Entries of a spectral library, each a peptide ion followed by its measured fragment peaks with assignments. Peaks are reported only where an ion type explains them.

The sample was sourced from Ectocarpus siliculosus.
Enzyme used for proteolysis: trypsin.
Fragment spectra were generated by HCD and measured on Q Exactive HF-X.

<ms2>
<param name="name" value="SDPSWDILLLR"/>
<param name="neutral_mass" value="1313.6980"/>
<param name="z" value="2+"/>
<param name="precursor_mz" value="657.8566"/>
<moz>157.097 159.092 167.082 175.072 175.119 185.092 201.124 203.066 229.118 274.118 288.204 300.119 353.160 369.141 371.171 389.145 401.286 456.274 486.198 514.371 547.825 556.827 599.281 627.455 712.367 742.482 928.561 1015.594 1112.647</moz>
<rel>37.4 31.3 12.2 19.3 37.2 64.5 19.6 20.8 7.0 4.9 15.3 7.1 13.0 8.1 6.2 7.0 21.4 5.6 26.6 35.5 5.1 100.0 7.7 40.9 4.7 80.3 79.6 78.1 34.8</rel>
<ann>"internal PS-CO" "imm. W" "internal PS-H2O" "a_2" "y_1" "internal PS" "internal DI-CO" "b_2" "internal DI" "internal SW" "y_2" "b_3" "internal PSW-H2O" "b_4-H2O" "internal PSW" "internal SWD" "y_3" "y_7-NH3(2+)" "internal DPSW" "y_4" "y_9-H2O(2+)" "y_9(2+)" "internal PSWDI" "y_5" "internal PSWDIL" "y_6" "y_7" "y_8" "y_9"</ann>
</ms2>
Confidence: 99%

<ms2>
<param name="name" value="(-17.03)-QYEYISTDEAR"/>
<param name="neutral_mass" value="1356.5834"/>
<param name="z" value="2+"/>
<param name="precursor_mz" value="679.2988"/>
<moz>102.056 136.076 158.093 173.129 175.120 201.124 246.157 247.109 249.161 265.120 275.103 277.155 293.114 375.200 376.152 404.146 490.227 539.215 567.210 591.275 660.297 661.283 791.391 954.454</moz>
<rel>20.7 100.0 2.2 2.6 12.4 4.4 14.8 28.1 11.8 3.6 27.3 2.6 8.0 14.4 6.9 49.2 6.8 6.9 9.1 13.4 3.0 2.5 33.8 10.3</rel>
<ann>"imm. E" "imm. Y" "y_1-NH3" "internal IS-CO" "y_1" "internal IS" "y_2" "a_2" "internal YI-CO" "internal YE-CO" "b_2" "internal YI" "internal YE" "y_3" "a_3" "b_3" "y_4" "a_4" "b_4" "y_5" "y_6-H2O" "y_6-NH3" "y_7" "y_8"</ann>
</ms2>
Confidence: 99%

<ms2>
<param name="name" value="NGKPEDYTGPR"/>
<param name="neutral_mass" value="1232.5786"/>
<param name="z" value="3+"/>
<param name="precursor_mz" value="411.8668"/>
<moz>87.056 88.040 102.055 136.076 175.119 215.624 255.146 272.172 283.140 312.166 329.193 342.129 430.241 458.712 467.718 505.193 593.305 641.292 708.331 934.430</moz>
<rel>12.3 7.3 10.5 100.0 23.2 5.0 10.2 15.1 7.1 6.3 64.1 29.5 58.8 14.8 15.1 4.4 10.2 9.8 9.5 12.6</rel>
<ann>"a_1" "imm. D" "imm. E" "imm. Y" "y_1" "y_4(2+)" "y_2-NH3" "y_2" "b_3-NH3" "y_3-NH3" "y_3" "internal PED" "y_4" "y_8-H2O(2+)" "y_8(2+)" "internal PEDY" "y_5" "b_6" "y_6" "y_8"</ann>
</ms2>
Confidence: 99%